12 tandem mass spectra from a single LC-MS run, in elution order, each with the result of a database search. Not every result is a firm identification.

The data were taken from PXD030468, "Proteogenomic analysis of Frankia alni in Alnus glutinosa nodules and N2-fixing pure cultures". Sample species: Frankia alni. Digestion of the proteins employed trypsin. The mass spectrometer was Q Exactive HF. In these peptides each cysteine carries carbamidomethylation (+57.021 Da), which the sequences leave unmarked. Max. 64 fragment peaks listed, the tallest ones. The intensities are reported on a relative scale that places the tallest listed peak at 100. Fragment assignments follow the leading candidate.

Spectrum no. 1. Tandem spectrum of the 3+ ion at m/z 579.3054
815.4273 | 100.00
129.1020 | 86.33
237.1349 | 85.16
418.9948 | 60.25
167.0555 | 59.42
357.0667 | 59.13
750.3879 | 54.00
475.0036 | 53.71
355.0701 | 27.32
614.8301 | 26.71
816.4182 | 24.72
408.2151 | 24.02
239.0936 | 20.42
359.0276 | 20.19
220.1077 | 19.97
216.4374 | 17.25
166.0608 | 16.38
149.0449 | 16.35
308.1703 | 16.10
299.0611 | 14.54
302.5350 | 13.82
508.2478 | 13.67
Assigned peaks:
| m/z | ion |
|---|---|
| 815.4273 | y6 |
| 408.2151 | y6(2+) |
| 237.1349 | b2 |
Leading candidate: HVEAGRGGRVAFHWR isolated at M+1
P(correct): 25%
Measured neutral mass: 1734.894 Da (M+1 peak)

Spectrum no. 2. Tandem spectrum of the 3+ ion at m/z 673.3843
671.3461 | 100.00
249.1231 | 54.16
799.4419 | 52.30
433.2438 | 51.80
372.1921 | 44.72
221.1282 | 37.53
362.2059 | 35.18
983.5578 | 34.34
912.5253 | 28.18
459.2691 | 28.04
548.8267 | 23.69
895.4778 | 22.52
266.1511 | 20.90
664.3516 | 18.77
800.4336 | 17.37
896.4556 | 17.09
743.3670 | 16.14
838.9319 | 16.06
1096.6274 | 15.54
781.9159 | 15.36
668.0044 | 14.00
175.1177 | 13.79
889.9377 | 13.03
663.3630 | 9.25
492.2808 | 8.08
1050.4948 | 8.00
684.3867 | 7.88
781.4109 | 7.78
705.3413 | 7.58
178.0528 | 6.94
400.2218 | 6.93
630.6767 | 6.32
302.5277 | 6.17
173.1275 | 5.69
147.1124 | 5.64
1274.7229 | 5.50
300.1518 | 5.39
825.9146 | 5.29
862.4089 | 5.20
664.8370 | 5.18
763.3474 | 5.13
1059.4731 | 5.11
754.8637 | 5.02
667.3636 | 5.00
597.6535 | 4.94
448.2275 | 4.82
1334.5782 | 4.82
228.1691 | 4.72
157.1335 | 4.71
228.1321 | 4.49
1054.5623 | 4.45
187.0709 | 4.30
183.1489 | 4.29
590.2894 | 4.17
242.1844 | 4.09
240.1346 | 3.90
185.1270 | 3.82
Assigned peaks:
| m/z | ion |
|---|---|
| 175.1177 | y1 |
| 266.1511 | y4(2+) |
| 743.3670 | y6 |
| 372.1921 | y6(2+) |
| 663.3630 | y11(2+) |
| 781.4109 | y13(2+) |
| 838.9319 | y14(2+) |
| 895.4778 | y15(2+) |
| 228.1691 | b2 |
| 1274.7229 | b11 |
| 667.3636 | prec-NH3(3+) |
| 781.9159 | y13(2+)+i |
Leading candidate: KVIDHVLILQDPDARER isolated at M+1
P(correct): 80%
Measured neutral mass: 2017.131 Da (M+1 peak)

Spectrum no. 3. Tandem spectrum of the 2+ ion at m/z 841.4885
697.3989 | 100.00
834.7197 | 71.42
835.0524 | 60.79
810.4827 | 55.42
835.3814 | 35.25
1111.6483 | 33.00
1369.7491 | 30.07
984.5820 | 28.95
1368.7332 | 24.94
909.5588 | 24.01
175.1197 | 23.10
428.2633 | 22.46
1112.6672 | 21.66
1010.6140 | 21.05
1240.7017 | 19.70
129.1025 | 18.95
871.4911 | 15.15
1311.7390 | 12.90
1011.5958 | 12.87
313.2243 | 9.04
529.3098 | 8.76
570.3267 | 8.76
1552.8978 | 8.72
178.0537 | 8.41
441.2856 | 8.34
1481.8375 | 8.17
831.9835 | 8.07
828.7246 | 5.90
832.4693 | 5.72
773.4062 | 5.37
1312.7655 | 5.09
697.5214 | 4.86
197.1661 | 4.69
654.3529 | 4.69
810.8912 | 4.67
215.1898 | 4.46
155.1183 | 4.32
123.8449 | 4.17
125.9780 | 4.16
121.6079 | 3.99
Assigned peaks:
| m/z | ion |
|---|---|
| 175.1197 | y1 |
| 529.3098 | y5 |
| 697.3989 | y7 |
| 810.4827 | y8 |
| 909.5588 | y9 |
| 1010.6140 | y10 |
| 1111.6483 | y11 |
| 1240.7017 | y12 |
| 1311.7390 | y13 |
| 1368.7332 | y14 |
| 1481.8375 | y15 |
| 1552.8978 | y16 |
| 313.2243 | b3 |
| 441.2856 | b5 |
| 570.3267 | b6 |
| 871.4911 | b9 |
| 984.5820 | b10 |
| 654.3529 | b7-NH3 |
| 831.9835 | prec-H2O(2+) |
| 832.4693 | prec-NH3(2+) |
Leading candidate: KAIGAETTVLPAPASVR isolated at M+1
P(correct): 99%
Modified residues: none
Theoretical neutral mass: 1679.9570 Da
Matched intensity: 56%
Measured neutral mass: 1680.962 Da (M+1 peak)

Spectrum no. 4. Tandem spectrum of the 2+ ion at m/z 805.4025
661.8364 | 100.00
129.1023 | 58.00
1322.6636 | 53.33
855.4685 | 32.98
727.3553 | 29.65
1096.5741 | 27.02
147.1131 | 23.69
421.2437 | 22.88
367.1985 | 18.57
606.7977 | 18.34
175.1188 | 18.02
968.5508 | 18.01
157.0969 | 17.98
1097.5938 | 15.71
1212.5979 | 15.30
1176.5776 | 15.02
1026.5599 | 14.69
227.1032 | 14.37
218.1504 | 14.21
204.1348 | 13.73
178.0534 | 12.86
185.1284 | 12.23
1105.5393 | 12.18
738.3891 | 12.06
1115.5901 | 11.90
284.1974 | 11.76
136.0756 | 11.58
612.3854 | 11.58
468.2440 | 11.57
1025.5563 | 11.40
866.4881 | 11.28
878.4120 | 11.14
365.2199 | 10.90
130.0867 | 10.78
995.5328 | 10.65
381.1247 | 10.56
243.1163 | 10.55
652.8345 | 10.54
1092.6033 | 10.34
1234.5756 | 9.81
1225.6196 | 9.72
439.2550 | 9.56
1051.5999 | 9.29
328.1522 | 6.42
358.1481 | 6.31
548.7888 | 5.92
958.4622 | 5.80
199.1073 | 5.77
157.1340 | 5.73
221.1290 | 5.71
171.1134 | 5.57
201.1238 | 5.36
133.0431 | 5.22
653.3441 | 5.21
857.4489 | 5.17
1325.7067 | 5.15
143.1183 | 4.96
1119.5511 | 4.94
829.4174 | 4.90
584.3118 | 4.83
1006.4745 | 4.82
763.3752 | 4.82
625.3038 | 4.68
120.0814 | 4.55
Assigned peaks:
| m/z | ion |
|---|---|
| 175.1188 | y1 |
| 612.3854 | y6 |
| 855.4685 | y9 |
| 968.5508 | y10 |
| 1115.5901 | y11 |
| 381.1247 | b3 |
| 1097.5938 | y11-H2O |
| 133.0431 | immonium C(cam) |
| 136.0756 | immonium Y |
Leading candidate: GYCLM[+15.9949]IGGEPAVVAR isolated at M+1
P(correct): 85%
Modified residues: oxidation on M5
Theoretical neutral mass: 1607.7800 Da
Matched intensity: 15%
Measured neutral mass: 1608.790 Da (M+1 peak)

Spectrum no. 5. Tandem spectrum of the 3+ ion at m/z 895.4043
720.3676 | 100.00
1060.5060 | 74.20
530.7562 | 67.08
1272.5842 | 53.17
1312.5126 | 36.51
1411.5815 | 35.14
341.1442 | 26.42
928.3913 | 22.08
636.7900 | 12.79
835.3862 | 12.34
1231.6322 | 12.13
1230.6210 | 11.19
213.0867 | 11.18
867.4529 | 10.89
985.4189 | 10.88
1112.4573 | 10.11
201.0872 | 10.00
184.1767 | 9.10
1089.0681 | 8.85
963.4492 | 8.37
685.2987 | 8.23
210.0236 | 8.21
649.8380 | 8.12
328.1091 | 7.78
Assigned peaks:
| m/z | ion |
|---|---|
| 720.3676 | y6 |
| 835.3862 | y7 |
| 963.4492 | y8 |
| 1060.5060 | y9 |
| 530.7562 | y9(2+) |
| 1272.5842 | y11 |
| 636.7900 | y11(2+) |
| 201.0872 | b2 |
| 685.2987 | b6 |
| 928.3913 | b8 |
| 985.4189 | b9 |
| 1312.5126 | b12 |
| 1411.5815 | b13 |
| 213.0867 | internal PD |
| 341.1442 | internal DPQ |
Leading candidate: AEFAEHGWGPDDVPDPQDPATFER isolated at M+1
P(correct): 90%
Modified residues: none
Theoretical neutral mass: 2682.1623 Da
Matched intensity: 85%
Measured neutral mass: 2683.191 Da (M+1 peak)

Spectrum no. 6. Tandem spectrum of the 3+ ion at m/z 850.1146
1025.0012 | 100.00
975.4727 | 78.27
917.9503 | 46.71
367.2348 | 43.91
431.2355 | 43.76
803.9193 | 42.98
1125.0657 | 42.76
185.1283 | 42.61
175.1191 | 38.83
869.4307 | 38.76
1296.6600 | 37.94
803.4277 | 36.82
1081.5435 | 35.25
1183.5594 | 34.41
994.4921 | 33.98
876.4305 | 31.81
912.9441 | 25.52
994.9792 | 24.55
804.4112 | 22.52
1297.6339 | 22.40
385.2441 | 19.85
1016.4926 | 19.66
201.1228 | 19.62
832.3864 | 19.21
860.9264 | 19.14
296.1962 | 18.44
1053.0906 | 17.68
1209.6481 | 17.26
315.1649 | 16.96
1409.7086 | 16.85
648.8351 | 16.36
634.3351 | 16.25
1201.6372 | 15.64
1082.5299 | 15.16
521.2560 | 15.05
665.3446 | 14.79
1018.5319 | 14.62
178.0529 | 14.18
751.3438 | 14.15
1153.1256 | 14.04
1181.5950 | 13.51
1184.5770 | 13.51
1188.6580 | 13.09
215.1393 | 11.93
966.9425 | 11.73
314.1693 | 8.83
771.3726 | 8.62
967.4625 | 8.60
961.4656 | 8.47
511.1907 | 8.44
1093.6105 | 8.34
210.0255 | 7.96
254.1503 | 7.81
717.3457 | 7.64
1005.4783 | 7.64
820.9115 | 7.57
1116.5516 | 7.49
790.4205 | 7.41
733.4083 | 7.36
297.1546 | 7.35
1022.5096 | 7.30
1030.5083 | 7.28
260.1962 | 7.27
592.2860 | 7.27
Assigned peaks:
| m/z | ion |
|---|---|
| 175.1191 | y1 |
| 431.2355 | y4 |
| 665.3446 | y12(2+) |
| 803.4277 | y14(2+) |
| 860.9264 | y15(2+) |
| 917.9503 | y16(2+) |
| 975.4727 | y17(2+) |
| 1025.0012 | y18(2+) |
| 1081.5435 | y19(2+) |
| 1125.0657 | y20(2+) |
| 1181.5950 | y21(2+) |
| 185.1283 | b2 |
| 385.2441 | b4 |
| 966.9425 | y17-NH3(2+) |
| 1016.4926 | y18-NH3(2+) |
| 1116.5516 | y20-NH3(2+) |
| 367.2348 | b4-H2O |
| 201.1228 | internal LS |
| 215.1393 | internal TI |
Leading candidate: LALSIVDNDYINGETIRIDGAQR isolated at M+2
P(correct): 99%
Modified residues: none
Theoretical neutral mass: 2545.3136 Da
Matched intensity: 47%
Measured neutral mass: 2547.322 Da (M+2 peak)

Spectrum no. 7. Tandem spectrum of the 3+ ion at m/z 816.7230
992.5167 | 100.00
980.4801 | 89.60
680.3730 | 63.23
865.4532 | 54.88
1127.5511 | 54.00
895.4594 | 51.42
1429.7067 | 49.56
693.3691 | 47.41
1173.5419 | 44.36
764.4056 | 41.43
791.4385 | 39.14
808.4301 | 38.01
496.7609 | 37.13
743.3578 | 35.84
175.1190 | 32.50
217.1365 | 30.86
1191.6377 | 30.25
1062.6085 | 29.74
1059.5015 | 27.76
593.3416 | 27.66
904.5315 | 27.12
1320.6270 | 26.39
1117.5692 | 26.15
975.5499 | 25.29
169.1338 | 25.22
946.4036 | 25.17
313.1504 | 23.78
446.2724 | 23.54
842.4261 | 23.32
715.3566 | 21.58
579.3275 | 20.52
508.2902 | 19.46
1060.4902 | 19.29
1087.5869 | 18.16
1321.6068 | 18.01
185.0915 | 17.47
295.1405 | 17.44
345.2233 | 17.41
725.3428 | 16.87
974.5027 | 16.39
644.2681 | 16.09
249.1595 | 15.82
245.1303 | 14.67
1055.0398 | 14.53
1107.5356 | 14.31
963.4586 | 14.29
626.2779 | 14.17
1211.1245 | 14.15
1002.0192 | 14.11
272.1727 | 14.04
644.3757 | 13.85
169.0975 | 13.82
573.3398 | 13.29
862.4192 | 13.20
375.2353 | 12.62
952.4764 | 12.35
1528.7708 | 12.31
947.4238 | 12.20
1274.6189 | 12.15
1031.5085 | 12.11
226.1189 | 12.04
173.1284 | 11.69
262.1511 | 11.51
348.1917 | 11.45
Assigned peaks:
| m/z | ion |
|---|---|
| 175.1190 | y1 |
| 345.2233 | y3 |
| 508.2902 | y4 |
| 579.3275 | y5 |
| 693.3691 | y6 |
| 764.4056 | y7 |
| 865.4532 | y8 |
| 980.4801 | y9 |
| 1127.5511 | y10 |
| 1274.6189 | y11 |
| 245.1303 | b2 |
| 946.4036 | b9 |
| 1059.5015 | b10 |
| 1173.5419 | b11 |
| 1320.6270 | b12 |
| 963.4586 | y9-NH3 |
| 725.3428 | b13-H2O(2+) |
| 217.1365 | a2 |
Leading candidate: IMESAHGYGINFFDTANAYGLR isolated at M+1
P(correct): 99%
Modified residues: none
Theoretical neutral mass: 2446.1376 Da
Matched intensity: 35%
Measured neutral mass: 2447.147 Da (M+1 peak)

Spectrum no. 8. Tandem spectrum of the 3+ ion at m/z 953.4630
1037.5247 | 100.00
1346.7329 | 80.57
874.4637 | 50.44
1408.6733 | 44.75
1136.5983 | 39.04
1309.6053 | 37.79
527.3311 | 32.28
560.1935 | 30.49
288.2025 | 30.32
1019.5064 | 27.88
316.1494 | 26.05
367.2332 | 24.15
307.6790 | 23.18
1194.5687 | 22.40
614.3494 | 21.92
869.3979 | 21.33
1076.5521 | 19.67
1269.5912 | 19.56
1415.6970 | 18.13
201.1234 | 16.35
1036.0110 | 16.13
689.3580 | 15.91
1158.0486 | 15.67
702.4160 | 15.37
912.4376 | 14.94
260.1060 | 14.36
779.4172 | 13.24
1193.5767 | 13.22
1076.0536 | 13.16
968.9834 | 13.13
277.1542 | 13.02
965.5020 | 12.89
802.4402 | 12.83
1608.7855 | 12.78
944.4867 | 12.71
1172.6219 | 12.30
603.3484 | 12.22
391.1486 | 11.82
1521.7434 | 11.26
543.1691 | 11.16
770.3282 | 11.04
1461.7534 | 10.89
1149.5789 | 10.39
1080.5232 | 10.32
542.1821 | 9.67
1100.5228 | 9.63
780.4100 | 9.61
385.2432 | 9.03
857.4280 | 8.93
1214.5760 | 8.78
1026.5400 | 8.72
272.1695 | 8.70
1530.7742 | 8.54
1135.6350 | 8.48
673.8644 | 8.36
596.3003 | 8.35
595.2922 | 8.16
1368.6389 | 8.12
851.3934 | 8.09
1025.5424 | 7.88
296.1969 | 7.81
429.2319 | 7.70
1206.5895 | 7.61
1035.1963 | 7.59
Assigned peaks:
| m/z | ion |
|---|---|
| 614.3494 | y4 |
| 307.6790 | y4(2+) |
| 1036.0110 | y17(2+) |
| 1100.5228 | y18(2+) |
| 1158.0486 | y19(2+) |
| 1214.5760 | y20(2+) |
| 201.1234 | b2 |
| 316.1494 | b3 |
| 429.2319 | b4 |
Leading candidate: SLDLLDEPAVVVESERMDEDPRWR isolated at M+2
P(correct): 90%
Modified residues: none
Theoretical neutral mass: 2855.3760 Da
Matched intensity: 12%
Measured neutral mass: 2857.367 Da (M+2 peak)

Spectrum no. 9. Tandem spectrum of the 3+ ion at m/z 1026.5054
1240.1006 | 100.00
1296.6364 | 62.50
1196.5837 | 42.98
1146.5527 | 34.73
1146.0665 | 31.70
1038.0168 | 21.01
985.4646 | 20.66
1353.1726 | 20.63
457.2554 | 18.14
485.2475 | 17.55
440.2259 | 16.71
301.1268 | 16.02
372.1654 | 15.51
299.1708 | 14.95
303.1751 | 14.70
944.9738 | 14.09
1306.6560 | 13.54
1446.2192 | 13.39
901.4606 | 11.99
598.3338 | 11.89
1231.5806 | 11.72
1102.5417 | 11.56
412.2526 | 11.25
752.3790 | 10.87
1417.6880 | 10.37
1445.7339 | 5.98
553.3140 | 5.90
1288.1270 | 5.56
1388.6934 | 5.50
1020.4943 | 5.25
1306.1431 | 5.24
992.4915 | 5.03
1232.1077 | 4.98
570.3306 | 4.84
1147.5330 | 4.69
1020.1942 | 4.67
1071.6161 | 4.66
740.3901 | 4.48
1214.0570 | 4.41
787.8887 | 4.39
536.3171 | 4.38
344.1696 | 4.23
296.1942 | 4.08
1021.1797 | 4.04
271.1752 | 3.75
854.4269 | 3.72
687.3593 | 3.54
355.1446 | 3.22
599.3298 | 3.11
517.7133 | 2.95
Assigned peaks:
| m/z | ion |
|---|---|
| 303.1751 | y2 |
| 1071.6161 | y8 |
| 536.3171 | y8(2+) |
| 752.3790 | y12(2+) |
| 787.8887 | y13(2+) |
| 901.4606 | y15(2+) |
| 944.9738 | y16(2+) |
| 1038.0168 | y17(2+) |
| 1102.5417 | y18(2+) |
| 1146.0665 | y19(2+) |
| 1196.5837 | y20(2+) |
| 1240.1006 | y21(2+) |
| 1296.6364 | y22(2+) |
| 1353.1726 | y23(2+) |
| 1388.6934 | y24(2+) |
| 1445.7339 | y26(2+) |
| 301.1268 | b3 |
| 372.1654 | b4 |
| 485.2475 | b5 |
| 598.3338 | b6 |
| 1231.5806 | y21-NH3(2+) |
| 1288.1270 | y22-NH3(2+) |
| 344.1696 | a4 |
| 457.2554 | a5 |
| 1020.4943 | prec-NH3(3+) |
| 299.1708 | internal NLA |
Leading candidate: WGGALLSTSEWSNLAGMEDERKLIEQR isolated at M+1
P(correct): 99%
Modified residues: none
Theoretical neutral mass: 3075.5084 Da
Matched intensity: 72%
Measured neutral mass: 3076.494 Da (M+1 peak)

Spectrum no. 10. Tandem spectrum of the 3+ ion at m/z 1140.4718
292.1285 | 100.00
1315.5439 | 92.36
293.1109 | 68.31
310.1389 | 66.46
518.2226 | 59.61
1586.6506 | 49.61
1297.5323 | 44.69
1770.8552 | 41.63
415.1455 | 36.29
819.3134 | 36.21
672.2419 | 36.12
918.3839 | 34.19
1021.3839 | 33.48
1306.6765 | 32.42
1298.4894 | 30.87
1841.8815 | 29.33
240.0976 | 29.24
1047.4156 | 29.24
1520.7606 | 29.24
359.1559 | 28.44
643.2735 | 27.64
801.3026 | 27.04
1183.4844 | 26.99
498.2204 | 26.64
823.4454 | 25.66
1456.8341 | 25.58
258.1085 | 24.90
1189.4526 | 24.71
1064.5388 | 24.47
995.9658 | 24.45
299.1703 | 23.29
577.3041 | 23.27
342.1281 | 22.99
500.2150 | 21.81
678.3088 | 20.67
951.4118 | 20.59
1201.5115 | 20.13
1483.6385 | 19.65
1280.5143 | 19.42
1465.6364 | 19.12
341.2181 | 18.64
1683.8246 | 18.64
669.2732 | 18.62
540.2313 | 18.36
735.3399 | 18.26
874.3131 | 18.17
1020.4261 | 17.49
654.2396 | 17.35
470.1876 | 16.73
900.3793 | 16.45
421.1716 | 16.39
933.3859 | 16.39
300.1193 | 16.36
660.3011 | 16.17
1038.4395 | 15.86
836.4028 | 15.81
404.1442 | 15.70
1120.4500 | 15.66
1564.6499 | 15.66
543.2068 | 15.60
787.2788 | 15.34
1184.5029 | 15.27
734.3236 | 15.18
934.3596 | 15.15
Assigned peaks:
| m/z | ion |
|---|---|
| 310.1389 | y2 |
| 540.2313 | y4 |
| 669.2732 | y5 |
| 1586.6506 | y14 |
| 299.1703 | b3 |
| 678.3088 | b6 |
| 735.3399 | b7 |
| 951.4118 | b9 |
| 1038.4395 | b10 |
| 1201.5115 | b11 |
| 1315.5439 | b12 |
| 1483.6385 | b14 |
| 292.1285 | y2-H2O |
| 293.1109 | y2-NH3 |
| 421.1716 | y3-H2O |
| 498.2204 | b5-NH3 |
| 660.3011 | b6-H2O |
| 933.3859 | b9-H2O |
| 1020.4261 | b10-H2O |
| 1183.4844 | b11-H2O |
| 1297.5323 | b12-H2O |
| 1465.6364 | b14-H2O |
| 240.0976 | internal GAE-H2O |
| 258.1085 | internal GAE |
| 300.1193 | internal SDP |
| 359.1559 | internal TEQ |
| 415.1455 | internal DPSD |
| 518.2226 | internal PAFSD |
| 543.2068 | internal PSDDGA |
Leading candidate: QAVDTYGTDSYNPAFSDPSDDGAEFVETEQY isolated at M+1
P(correct): 90%
Modified residues: none
Theoretical neutral mass: 3417.3957 Da
Matched intensity: 53%
Measured neutral mass: 3418.394 Da (M+1 peak)

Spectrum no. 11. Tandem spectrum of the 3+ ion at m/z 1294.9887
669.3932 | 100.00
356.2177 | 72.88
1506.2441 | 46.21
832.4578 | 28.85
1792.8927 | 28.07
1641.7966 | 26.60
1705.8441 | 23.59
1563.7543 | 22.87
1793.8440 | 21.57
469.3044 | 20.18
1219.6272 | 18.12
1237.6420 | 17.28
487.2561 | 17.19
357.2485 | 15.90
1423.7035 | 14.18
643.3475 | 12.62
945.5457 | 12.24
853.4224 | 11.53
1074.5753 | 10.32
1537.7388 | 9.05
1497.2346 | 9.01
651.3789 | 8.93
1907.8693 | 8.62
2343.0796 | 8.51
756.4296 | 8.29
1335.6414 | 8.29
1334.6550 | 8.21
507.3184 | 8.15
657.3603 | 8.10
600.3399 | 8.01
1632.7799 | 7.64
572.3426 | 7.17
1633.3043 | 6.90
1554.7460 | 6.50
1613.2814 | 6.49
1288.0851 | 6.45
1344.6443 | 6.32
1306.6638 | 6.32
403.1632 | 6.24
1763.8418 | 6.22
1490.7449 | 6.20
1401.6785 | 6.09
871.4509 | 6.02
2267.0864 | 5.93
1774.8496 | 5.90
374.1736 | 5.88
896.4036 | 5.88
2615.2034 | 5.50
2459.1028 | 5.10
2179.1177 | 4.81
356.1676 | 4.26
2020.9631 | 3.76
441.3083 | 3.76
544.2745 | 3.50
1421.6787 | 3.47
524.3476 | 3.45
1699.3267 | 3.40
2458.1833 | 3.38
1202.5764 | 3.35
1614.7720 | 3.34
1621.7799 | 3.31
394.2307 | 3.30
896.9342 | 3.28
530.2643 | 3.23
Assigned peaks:
| m/z | ion |
|---|---|
| 357.2485 | y3 |
| 572.3426 | y6 |
| 669.3932 | y7 |
| 832.4578 | y8 |
| 945.5457 | y9 |
| 1074.5753 | y10 |
| 1237.6420 | y11 |
| 1423.7035 | y13 |
| 1537.7388 | y14 |
| 1705.8441 | y16 |
| 853.4224 | y16(2+) |
| 1792.8927 | y17 |
| 896.9342 | y17(2+) |
| 1907.8693 | y18 |
| 2020.9631 | y19 |
| 1288.0851 | y25(2+) |
| 1344.6443 | y26(2+) |
| 1506.2441 | y29(2+) |
| 1563.7543 | y30(2+) |
| 1613.2814 | y31(2+) |
| 1641.7966 | y32(2+) |
| 1763.8418 | y34(2+) |
| 356.2177 | b3 |
| 469.3044 | b4 |
| 600.3399 | b5 |
| 657.3603 | b6 |
| 756.4296 | b7 |
| 871.4509 | b8 |
| 651.3789 | y7-H2O |
| 1219.6272 | y11-H2O |
| 1774.8496 | y17-H2O |
| 1335.6414 | y26-H2O(2+) |
| 1497.2346 | y29-H2O(2+) |
| 1554.7460 | y30-H2O(2+) |
| 1632.7799 | y32-H2O(2+) |
| 1633.3043 | y32-NH3(2+) |
| 441.3083 | a4 |
| 374.1736 | internal ELM |
| 403.1632 | internal MGVD |
| 487.2561 | internal LELM |
Leading candidate: ILELMGVDPLILGDHSSALDSPANGEYELYPGGTPLK isolated at M+1
P(correct): 99%
Modified residues: none
Theoretical neutral mass: 3880.9445 Da
Matched intensity: 82%
Measured neutral mass: 3881.944 Da (M+1 peak)

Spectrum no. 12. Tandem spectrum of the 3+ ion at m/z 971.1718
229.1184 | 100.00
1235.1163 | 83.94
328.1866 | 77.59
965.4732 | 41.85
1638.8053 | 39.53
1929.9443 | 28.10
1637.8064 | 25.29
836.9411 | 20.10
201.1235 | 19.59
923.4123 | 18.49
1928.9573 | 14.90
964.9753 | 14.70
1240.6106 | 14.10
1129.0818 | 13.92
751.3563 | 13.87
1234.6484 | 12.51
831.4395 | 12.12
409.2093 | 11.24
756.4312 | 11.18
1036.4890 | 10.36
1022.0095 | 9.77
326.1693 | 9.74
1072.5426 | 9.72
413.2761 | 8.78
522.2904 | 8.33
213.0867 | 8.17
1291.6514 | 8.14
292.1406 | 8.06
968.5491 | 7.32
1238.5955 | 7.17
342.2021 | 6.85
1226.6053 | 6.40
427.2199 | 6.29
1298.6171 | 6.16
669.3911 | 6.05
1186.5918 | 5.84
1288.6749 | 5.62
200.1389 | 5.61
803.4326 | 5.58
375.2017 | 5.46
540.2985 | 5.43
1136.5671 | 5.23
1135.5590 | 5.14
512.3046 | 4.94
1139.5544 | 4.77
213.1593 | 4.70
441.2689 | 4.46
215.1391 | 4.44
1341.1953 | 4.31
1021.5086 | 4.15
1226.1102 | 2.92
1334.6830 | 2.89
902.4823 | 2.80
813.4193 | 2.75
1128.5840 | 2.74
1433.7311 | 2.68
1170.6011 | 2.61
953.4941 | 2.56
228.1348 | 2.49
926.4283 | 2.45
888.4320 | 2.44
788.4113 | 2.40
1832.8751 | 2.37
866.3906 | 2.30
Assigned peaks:
| m/z | ion |
|---|---|
| 751.3563 | y6 |
| 866.3906 | y7 |
| 923.4123 | y8 |
| 1036.4890 | y9 |
| 1135.5590 | y10 |
| 1298.6171 | y11 |
| 1637.8064 | y14 |
| 1928.9573 | y17 |
| 964.9753 | y17(2+) |
| 1021.5086 | y18(2+) |
| 1128.5840 | y20(2+) |
| 229.1184 | b2 |
| 328.1866 | b3 |
| 441.2689 | b4 |
| 1226.1102 | y22-NH3(2+) |
| 201.1235 | a2 |
| 413.2761 | a4 |
| 292.1406 | internal PGH |
| 326.1693 | internal LPD |
| 342.2021 | internal EVL |
| 427.2199 | internal PDLT |
| 965.4732 | y17(2+)+i |
| 1022.0095 | y18(2+)+i |
| 1129.0818 | y20(2+)+i |
| 1136.5671 | y10+i |
| 1226.6053 | y22-NH3(2+)+i |
| 1638.8053 | y14+i |
| 1929.9443 | y17+i |
Leading candidate: VEVLPDLTLPGHPEIYVIGDMMSLNR isolated at M+3
P(correct): 99%
Modified residues: none
Theoretical neutral mass: 2907.4874 Da
Matched intensity: 62%
Measured neutral mass: 2910.494 Da (M+3 peak)